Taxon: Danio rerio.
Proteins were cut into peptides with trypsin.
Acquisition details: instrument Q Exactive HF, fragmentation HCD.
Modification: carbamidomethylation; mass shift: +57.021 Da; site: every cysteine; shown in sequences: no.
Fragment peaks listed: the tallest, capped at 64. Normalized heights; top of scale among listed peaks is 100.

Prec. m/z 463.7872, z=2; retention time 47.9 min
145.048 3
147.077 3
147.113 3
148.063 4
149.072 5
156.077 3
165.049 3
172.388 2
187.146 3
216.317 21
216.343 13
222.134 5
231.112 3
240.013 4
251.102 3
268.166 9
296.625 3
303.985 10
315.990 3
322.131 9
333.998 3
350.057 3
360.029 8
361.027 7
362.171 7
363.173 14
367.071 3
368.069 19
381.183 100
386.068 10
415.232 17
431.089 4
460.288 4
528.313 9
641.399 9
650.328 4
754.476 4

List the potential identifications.
ATILLPNGK (confidence 99%)

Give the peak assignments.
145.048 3 ?
147.077 3 ?
147.113 3 y1
148.063 4 ?
149.072 5 ?
156.077 3 ?
165.049 3 ?
172.388 2 ?
187.146 3 ?
216.317 21 ?
216.343 13 ?
222.134 5 ?
231.112 3 ?
240.013 4 ?
251.102 3 ?
268.166 9 b3-18
296.625 3 ?
303.985 10 ?
315.990 3 ?
322.131 9 ?
333.998 3 ?
350.057 3 ?
360.029 8 ?
361.027 7 ?
362.171 7 ?
363.173 14 ?
367.071 3 ?
368.069 19 ?
381.183 100 ?
386.068 10 ?
415.232 17 y4
431.089 4 ?
460.288 4 ?
528.313 9 y5
641.399 9 y6
650.328 4 ?
754.476 4 y7

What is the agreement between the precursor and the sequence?
theoretical_mz=463.7871; error=+0.2 ppm.